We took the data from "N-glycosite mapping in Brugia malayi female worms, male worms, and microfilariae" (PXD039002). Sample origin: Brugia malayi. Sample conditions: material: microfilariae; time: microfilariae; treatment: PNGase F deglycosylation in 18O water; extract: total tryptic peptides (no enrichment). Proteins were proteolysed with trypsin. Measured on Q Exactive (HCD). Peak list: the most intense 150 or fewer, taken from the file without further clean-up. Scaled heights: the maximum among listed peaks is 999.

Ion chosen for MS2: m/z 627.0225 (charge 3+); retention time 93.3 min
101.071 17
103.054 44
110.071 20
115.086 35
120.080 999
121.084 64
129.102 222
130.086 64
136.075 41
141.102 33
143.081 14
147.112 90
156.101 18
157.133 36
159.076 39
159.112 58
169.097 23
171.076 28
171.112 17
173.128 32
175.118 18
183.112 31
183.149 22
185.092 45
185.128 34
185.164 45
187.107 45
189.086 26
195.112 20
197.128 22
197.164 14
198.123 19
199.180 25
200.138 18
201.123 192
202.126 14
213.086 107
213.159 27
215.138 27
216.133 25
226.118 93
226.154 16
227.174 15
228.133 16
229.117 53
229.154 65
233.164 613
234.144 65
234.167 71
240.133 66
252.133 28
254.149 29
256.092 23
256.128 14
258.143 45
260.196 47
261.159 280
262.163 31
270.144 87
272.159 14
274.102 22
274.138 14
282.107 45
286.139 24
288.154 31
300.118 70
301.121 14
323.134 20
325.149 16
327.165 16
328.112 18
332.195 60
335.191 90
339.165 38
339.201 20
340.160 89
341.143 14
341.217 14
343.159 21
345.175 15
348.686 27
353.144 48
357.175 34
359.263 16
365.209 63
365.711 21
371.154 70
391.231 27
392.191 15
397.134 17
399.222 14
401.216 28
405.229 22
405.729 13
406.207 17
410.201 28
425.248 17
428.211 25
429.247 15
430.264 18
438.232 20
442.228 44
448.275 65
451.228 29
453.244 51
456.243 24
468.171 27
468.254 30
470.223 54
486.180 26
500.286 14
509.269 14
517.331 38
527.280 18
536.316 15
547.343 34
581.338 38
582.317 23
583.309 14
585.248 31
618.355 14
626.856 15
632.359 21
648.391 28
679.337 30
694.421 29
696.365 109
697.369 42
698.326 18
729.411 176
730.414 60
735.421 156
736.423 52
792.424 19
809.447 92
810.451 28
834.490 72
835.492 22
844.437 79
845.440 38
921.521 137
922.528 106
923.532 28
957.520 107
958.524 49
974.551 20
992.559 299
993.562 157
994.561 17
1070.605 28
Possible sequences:
1) DIKPQNLLLDPDSAVLK	very high
Matched intensity: 22% | Cleavages seen: 12 of 16 | Protein's organism: Brugia malayi | Residues the ladder does not order: D1-I2, K3-Q5, S13-A14
Peak identities: 101.071 immonium Q; 129.102 y1-H2O; 130.086 y1-NH3; 147.112 y1; 201.123 a2; 202.126 a2 13C; 229.117 b2; 260.196 y2; 339.201 b3-H2O; 348.686 b6++; 359.263 y3; 365.209 y7++; 365.711 y7++ 13C; 405.229 b7++; 405.729 b7++ 13C; 517.331 y5; 582.317 b5; 632.359 y6; 679.337 b6-NH3; 696.365 b6; 697.369 b6 13C; 729.411 y7; 730.414 y7 13C; 792.424 b7-NH3; 809.447 b7; 810.451 b7 13C; 844.437 y8; 845.440 y8 13C; 957.520 y9; 958.524 y9 13C; 1070.605 y10
Probable second peptide in the scan: FLASVSTVLTSK [z=2] - 234.144 y2; 261.159 b2; 332.195 b3; 335.191 y3; 448.275 y4; 547.343 y5; 648.391 y6; 735.421 y7; 834.490 y8; 921.521 y9; 992.559 y10